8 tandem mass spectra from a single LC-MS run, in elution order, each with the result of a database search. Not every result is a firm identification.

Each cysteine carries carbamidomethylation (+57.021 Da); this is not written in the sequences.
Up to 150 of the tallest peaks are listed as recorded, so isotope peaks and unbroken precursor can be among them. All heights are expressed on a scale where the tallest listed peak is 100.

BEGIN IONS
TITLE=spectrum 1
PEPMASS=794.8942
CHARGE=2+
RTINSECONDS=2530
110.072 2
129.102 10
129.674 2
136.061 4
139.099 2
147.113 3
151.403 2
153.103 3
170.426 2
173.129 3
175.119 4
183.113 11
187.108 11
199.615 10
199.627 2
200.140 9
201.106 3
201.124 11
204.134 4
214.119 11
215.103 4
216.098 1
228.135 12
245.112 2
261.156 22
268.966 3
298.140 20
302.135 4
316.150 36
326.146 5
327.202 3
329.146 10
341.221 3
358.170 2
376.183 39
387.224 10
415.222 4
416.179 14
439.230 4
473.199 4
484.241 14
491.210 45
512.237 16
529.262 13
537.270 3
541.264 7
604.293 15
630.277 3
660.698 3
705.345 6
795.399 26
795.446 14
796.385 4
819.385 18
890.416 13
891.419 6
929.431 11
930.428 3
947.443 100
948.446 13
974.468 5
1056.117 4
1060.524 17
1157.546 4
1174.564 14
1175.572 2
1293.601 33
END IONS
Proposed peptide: ISDVNIGANTIDN(+0.98)GGK
Reliability: almost certain, 99%
Close rivals: n/a
Explained intensity: 77%; Order not fixed by the main ion series: I1-S2
Fragment matches:
947.443 → y10+
491.210 → y5+
376.183 → y4+
316.150 → b3+
261.156 → y3+
298.140 → b3-H2O+
819.385 → y8+
1060.524 → y11+
512.237 → b5-NH3+
604.293 → y6+
1174.564 → y12+
416.179 → SDVN internal
948.446 → y10+ isotope
890.416 → y9+
529.262 → b5+
228.135 → NI internal
183.113 → b2-H2O+
201.124 → b2+
214.119 → VN internal
187.108 → y2-NH3+
929.431 → y10-H2O+
329.146 → DVN internal
387.224 → a4+
129.102 → y1-H2O+
200.140 → NI-CO internal
891.419 → y9+ isotope
705.345 → y7+
415.222 → b4+
1157.546 → y12-NH3+
215.103 → DV internal
302.135 → SDV internal
473.199 → y5-H2O+
204.134 → y2+
173.129 → a2+
930.428 → y10-H2O+ isotope
147.113 → y1+
327.202 → VNI internal
358.170 → y4-H2O+
1175.572 → y12+ isotope
216.098 → NT internal

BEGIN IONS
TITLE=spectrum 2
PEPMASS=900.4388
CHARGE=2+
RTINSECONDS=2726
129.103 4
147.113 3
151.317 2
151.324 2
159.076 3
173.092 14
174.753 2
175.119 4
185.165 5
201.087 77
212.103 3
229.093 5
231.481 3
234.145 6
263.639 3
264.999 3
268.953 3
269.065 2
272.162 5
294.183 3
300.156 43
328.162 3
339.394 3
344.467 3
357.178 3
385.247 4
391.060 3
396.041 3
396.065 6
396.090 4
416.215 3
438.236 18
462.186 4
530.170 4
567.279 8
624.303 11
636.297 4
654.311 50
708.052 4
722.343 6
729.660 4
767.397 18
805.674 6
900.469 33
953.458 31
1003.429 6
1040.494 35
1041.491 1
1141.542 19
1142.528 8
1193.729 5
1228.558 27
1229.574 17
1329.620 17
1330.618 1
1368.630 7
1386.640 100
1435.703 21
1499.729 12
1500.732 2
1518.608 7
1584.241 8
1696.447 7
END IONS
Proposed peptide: AEVIGTSTSGEISESGFK isolated at M+1
Reliability: almost certain, 99%
Close rivals: n/a
Explained intensity: 65%; Protein: FIST domain-containing protein (FUT82_14120, A0A0B7GR51); Order not fixed by the main ion series: A1-E2, T6-S7, G10-E11, S15-G16
Fragment matches:
1386.640 → y14+
201.087 → b2+
654.311 → y6+
300.156 → b3+
1040.494 → y10+
953.458 → y9+
1141.542 → y11+
767.397 → y7+
438.236 → y4+
1329.620 → y13+
173.092 → a2+
1499.729 → y15+
567.279 → y5+
1368.630 → y14-H2O+
272.162 → a3+
636.297 → y6-H2O+
129.103 → y1-H2O+
159.076 → GT internal
147.113 → y1+
294.183 → y2+
1500.732 → y15+ isotope
1041.491 → y10+ isotope
1330.618 → y13+ isotope

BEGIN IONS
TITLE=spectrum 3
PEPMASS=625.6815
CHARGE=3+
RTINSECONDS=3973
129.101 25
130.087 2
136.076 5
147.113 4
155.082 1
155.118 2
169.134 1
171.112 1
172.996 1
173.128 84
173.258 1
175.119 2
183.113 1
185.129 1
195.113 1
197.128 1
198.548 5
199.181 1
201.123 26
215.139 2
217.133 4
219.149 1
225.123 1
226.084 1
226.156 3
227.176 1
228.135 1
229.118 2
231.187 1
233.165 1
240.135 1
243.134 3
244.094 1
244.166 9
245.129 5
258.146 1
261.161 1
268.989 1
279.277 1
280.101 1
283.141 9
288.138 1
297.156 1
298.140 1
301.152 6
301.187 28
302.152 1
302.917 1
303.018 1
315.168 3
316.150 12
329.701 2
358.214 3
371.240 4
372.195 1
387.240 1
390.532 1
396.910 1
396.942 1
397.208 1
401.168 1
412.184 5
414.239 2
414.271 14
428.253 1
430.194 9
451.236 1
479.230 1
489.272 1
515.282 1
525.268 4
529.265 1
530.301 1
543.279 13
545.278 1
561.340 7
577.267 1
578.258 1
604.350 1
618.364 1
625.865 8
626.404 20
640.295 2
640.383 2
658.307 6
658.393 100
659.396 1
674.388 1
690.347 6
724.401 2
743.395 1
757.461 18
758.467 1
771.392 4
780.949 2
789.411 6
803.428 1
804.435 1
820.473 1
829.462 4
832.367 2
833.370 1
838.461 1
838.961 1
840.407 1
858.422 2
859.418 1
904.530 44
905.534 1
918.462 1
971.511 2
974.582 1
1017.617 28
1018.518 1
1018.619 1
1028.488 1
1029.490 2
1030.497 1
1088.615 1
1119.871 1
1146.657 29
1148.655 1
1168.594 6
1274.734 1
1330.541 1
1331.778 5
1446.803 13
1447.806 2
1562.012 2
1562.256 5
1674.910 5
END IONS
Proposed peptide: TVDIN(+0.98)GKEIFVPFIGPK
Reliability: more likely than not, 70%
Close rivals: n/a
Fragment matches:
658.393 → y6+
173.128 → a2+
904.530 → y8+
1146.657 → y10+
1017.617 → y9+
301.187 → y3+
201.123 → b2+
129.101 → y1-H2O+
757.461 → y7+
414.271 → y4+
1446.803 → y13+
316.150 → b3+
244.166 → y2+
430.194 → N(+0.98)GKE internal
561.340 → y5+
301.152 → N(+0.98)GK internal
245.129 → PF internal
1674.910 → y15+
1331.778 → y12+
147.113 → y1+
217.133 → PF-CO internal
226.156 → y2-H2O+
358.214 → PFI internal
315.168 → GKE internal
243.134 → EI internal
1447.806 → y13+ isotope
130.087 → y1-NH3+
858.422 → b8+
329.701 → y6++
971.511 → b9+
215.139 → EI-CO internal
229.118 → DI internal
905.534 → y8+ isotope
297.156 → GKE-H2O internal
401.168 → DIN(+0.98)G internal
197.128 → VP internal
233.165 → IF-CO internal
183.113 → b2-H2O+
155.082 → GP internal
298.140 → b3-H2O+
428.253 → GKEI internal
840.407 → b8-H2O+
489.272 → EIFV internal
659.396 → y6+ isotope
169.134 → VP-CO internal
1018.619 → y9+ isotope
240.135 → KE-H2O internal
171.112 → IG internal
258.146 → KE internal
261.161 → IF internal
225.123 → EI-H2O internal
758.467 → y7+ isotope
859.418 → b8+ isotope
302.152 → N(+0.98)GK internal isotope

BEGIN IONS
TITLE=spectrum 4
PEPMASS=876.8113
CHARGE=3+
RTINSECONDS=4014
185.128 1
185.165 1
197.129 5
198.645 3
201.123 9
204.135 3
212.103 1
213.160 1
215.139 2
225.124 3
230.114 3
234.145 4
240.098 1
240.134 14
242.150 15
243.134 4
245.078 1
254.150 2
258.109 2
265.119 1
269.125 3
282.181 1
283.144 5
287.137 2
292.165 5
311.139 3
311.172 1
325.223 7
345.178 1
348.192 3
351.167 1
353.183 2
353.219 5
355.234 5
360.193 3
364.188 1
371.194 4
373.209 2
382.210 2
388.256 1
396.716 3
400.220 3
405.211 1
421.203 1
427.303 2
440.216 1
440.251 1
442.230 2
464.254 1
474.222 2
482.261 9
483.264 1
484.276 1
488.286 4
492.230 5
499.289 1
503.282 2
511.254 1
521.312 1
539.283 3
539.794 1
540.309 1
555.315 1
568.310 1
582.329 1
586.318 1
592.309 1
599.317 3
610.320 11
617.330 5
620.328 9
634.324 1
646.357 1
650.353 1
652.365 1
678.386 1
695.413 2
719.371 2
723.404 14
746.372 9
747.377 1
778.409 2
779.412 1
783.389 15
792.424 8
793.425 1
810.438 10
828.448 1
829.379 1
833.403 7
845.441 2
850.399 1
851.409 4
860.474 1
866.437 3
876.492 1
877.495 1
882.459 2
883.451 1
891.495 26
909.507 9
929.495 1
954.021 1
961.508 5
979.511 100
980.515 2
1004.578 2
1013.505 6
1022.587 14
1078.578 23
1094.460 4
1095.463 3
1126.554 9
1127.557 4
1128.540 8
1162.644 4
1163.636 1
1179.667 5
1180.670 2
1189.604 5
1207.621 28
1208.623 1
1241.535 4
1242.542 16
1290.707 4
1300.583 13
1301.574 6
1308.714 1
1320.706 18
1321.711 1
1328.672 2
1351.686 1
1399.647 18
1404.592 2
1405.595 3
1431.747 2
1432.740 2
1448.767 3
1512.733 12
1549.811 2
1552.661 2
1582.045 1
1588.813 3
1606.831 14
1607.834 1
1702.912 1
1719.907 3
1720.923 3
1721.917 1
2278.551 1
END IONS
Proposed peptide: PAAIEQLSVLGTQIEVPVYKEESK
Reliability: almost certain, 99%
Close rivals: n/a
Explained intensity: 69%; Protein: Signal recognition particle protein (ffh, A0A0B7GUU0); Order not fixed by the main ion series: P1-A3, S23-K24
Fragment matches:
979.511 → y8+
1207.621 → y10+
891.495 → b9-H2O+
1078.578 → y9+
1320.706 → y11+
242.150 → QL internal
783.389 → y6+
1022.587 → b10+
240.134 → b3+
723.404 → b7+
1606.831 → y14+
610.320 → b6+
810.438 → b8+
746.372 → PVYKEE internal
909.507 → b9+
620.328 → y5+
201.123 → LS internal
482.261 → b5+
792.424 → b8-H2O+
325.223 → a4+
353.219 → b4+
197.129 → VP internal
492.230 → y4+
1189.604 → y10-H2O+
961.508 → y8-H2O+
617.330 → PVYKE internal
292.165 → YK internal
1162.644 → b12-H2O+
243.134 → IE internal
371.194 → IEQ internal
234.145 → y2+
488.286 → PVYK internal
1290.707 → b13-H2O+
1720.923 → y15+ isotope
1719.907 → y15+
400.220 → LGTQ internal
360.193 → PVY internal
1448.767 → y12+
269.125 → GTQ-H2O internal
230.114 → TQ internal
1588.813 → y14-H2O+
225.124 → IE-H2O internal
882.459 → y7+
287.137 → GTQ internal
1549.811 → y13+
215.139 → IE-CO internal
474.222 → y4-H2O+
1004.578 → b10-H2O+
695.413 → a7+
1432.740 → y12-NH3+ isotope
258.109 → EQ internal
980.515 → y8+ isotope
1431.747 → y12-NH3+
442.230 → AIEQ internal
353.183 → IEQ-H2O internal
1208.623 → y10+ isotope
1721.917 → y15+ 2nd isotope
1308.714 → b13+
539.794 → y9++
582.329 → a6+
1321.711 → y11+ isotope
592.309 → b6-H2O+
1607.834 → y14+ isotope
345.178 → y3-H2O+
484.276 → IEQL internal
240.098 → EQ-H2O internal
212.103 → TQ-H2O internal
185.128 → AI internal
213.160 → VL internal
793.425 → b8-H2O+ isotope
185.165 → VL-CO internal
747.377 → PVYKEE internal isotope
464.254 → b5-H2O+
483.264 → b5+ isotope

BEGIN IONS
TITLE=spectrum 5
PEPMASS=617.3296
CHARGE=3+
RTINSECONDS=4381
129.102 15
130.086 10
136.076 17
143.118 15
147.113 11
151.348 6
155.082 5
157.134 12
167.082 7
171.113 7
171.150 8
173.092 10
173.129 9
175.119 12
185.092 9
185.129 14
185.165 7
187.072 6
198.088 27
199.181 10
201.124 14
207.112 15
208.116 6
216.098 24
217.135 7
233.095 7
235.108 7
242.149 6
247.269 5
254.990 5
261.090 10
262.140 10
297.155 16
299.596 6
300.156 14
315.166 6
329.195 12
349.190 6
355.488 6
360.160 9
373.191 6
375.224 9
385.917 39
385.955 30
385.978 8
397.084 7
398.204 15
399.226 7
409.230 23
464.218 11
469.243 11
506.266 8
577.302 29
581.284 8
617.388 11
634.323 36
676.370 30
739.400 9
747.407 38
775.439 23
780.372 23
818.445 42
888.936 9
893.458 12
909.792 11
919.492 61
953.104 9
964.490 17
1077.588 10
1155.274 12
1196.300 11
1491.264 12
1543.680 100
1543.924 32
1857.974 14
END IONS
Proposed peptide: EMIIEGVLAIQAGDHPR isolated at M+1
Reliability: highly likely, 90%
Close rivals: n/a
Explained intensity: 12%; Protein: Motility protein A (motA, Q56331); Order not fixed by the main ion series: E1-M2, I3-V7, Q11-A12, G13-D14, H15-P16
Fragment matches:
409.230 → y3+
780.372 → y7+
964.490 → y9+
893.458 → y8+
175.119 → y1+
469.243 → b4-H2O+
1077.588 → y10+
261.090 → b2+
581.284 → y5+
233.095 → a2+

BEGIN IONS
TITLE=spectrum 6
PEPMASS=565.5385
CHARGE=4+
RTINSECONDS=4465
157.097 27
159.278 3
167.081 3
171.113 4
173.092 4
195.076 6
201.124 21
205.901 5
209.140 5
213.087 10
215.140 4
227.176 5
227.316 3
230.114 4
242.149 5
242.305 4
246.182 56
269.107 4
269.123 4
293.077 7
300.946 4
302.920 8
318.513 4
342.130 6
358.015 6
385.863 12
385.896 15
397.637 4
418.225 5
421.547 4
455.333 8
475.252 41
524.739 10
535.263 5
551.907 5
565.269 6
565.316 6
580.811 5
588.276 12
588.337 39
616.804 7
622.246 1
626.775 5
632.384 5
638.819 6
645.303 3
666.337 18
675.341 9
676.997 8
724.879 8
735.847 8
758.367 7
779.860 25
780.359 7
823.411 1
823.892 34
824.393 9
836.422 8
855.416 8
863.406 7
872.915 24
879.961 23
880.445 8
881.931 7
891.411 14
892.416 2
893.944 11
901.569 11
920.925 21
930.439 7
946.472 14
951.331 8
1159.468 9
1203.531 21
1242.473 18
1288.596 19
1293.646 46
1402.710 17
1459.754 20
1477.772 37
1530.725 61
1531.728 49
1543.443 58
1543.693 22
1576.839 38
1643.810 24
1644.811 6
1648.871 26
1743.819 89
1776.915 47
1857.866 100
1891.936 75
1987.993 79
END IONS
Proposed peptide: no confident match

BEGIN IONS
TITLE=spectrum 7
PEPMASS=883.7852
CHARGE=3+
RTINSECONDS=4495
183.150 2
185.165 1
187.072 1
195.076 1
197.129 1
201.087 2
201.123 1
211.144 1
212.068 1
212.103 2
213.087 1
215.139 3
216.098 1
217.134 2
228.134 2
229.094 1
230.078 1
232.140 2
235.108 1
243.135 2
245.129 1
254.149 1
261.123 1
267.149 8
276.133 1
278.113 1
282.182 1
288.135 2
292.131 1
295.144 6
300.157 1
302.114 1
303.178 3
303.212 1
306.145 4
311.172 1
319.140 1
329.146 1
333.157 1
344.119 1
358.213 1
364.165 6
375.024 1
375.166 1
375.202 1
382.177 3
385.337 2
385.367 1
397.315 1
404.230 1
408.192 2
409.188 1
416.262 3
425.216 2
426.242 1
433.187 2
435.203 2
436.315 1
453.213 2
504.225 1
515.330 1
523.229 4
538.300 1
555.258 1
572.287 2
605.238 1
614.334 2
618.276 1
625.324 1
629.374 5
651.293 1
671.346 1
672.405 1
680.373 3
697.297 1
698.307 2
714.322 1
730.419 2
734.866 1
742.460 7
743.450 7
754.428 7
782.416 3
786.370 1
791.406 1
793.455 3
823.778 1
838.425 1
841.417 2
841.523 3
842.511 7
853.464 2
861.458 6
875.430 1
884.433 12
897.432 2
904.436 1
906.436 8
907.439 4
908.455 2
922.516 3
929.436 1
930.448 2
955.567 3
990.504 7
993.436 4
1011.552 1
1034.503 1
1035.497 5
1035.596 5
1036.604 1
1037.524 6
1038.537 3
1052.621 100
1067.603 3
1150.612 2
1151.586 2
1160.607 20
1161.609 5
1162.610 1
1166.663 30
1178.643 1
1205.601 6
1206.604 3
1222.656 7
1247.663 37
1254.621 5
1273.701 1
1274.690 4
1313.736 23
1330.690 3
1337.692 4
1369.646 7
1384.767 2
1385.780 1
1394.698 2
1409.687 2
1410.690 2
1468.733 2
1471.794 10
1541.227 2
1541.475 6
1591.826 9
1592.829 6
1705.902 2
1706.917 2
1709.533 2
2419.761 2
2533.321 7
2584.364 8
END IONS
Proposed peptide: DPVRDDAKPFLM(+15.99)PIEDIFTISGR isolated at M+1
Reliability: almost certain, 99%
Close rivals: n/a
Explained intensity: 12%; Order not fixed by the main ion series: V3-D6, A7-L11, E15-D16, F18-S21, G22-R23
Fragment matches:
1247.663 → y11+
2533.321 → y22+
1037.524 → y9+
1337.692 → b12-CH4SO+
793.455 → y7+
680.373 → y6+
1150.612 → y10+
1394.698 → y12+
698.307 → b6+
232.140 → y2+
213.087 → b2+
195.076 → b2-H2O+

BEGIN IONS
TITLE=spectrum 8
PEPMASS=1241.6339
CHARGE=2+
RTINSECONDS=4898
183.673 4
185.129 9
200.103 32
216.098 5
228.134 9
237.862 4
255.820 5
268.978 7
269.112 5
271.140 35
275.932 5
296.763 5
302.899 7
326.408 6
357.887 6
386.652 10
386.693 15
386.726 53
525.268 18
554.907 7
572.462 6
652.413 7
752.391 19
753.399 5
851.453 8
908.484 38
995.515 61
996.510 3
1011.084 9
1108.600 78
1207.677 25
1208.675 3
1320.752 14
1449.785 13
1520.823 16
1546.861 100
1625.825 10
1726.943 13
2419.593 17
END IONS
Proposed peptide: AQAIEDEGFAELVLSGVNLSQYK isolated at M+1
Reliability: almost certain, 99%
Close rivals: n/a
Explained intensity: 57%; Protein: Threonylcarbamoyladenosine tRNA methylthiotransferase MtaB (mtaB, A0A0B7GZC5); Order not fixed by the main ion series: A1-Q2, I4-F9, N18-L19, S20-K23
Fragment matches:
1108.600 → y10+
995.515 → y9+
908.484 → y8+
271.140 → b3+
200.103 → b2+
1207.677 → y11+
752.391 → y6+
525.268 → y4+
1520.823 → y14+
1320.752 → y12+
1449.785 → y13+
228.134 → NL internal
185.129 → AI internal
851.453 → y7+
753.399 → y6+ isotope
216.098 → SQ internal
1208.675 → y11+ isotope
996.510 → y9+ isotope

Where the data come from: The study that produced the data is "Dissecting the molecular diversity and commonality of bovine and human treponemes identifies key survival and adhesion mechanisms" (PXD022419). Sample conditions: organism: Treponema phagedenis; material: cell pellet. enzyme=trypsin. Instrument | Q Exactive.